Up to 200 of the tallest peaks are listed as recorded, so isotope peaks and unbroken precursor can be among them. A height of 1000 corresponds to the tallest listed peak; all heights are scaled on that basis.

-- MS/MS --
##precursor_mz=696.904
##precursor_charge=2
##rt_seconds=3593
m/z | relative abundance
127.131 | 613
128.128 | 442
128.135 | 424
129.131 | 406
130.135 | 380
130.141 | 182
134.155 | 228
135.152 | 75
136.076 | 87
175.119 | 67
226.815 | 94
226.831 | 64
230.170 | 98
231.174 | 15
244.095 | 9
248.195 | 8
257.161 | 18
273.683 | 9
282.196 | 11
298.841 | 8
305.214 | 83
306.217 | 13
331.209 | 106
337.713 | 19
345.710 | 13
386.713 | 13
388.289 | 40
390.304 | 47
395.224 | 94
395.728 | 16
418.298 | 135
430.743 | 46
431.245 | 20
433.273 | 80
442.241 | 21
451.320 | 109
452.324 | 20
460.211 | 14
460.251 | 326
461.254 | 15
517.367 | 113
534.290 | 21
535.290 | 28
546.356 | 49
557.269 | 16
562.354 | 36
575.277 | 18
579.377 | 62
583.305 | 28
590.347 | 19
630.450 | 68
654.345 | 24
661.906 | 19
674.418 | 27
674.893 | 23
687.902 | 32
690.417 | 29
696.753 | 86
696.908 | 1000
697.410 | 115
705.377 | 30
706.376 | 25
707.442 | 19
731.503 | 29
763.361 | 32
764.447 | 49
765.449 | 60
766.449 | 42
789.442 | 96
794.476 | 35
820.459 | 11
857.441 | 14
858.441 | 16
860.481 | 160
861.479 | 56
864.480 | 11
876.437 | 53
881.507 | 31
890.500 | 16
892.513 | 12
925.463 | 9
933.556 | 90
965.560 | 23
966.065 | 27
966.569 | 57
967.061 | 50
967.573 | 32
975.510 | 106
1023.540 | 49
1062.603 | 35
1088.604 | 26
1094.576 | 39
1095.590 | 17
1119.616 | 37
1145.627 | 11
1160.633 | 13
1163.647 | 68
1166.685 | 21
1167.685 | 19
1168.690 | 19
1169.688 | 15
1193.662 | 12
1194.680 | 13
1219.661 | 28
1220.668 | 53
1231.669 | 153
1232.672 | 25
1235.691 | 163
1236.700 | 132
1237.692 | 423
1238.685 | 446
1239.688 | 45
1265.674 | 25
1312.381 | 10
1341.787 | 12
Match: (tmtpro)-LVITSDEGVR (secure, 99%)
Modifications: a TMTpro tag on the N-terminus
Molecular formula: C54[13C]7H106N14[15N]2O20
Monoisotopic mass: 1391.7945 Da
Backbone bonds with an ion: 9 of 9
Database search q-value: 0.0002
Measured neutral mass: 1391.793 Da
Peak assignments: reporter 127.131; reporter 128.128; reporter 128.135; reporter 129.131; reporter 130.135; reporter 130.141; reporter 134.155; reporter 135.152; y(1) 175.119; y(2)-NH3 257.161; tag ion 305.214; tag ion M+1 306.217; y(3) 331.209; a(1) 390.304; b(1) 418.298; y(4)-H2O 442.241; y(4) 460.251; y(4) M+1 461.254; b(2) 517.367; y(5)-H2O 557.269; y(5) 575.277; b(3) 630.450; prec-H2O^2 687.902; prec^2 696.908; prec^2 M+1 697.410; b(4) 731.503; y(7) 763.361; y(8) 876.437; b(6) 933.556; y(9) 975.510; b(7) 1062.603; b(8) 1119.616

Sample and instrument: Proteolysis: trypsin. Spectrometer: Orbitrap Fusion Lumos.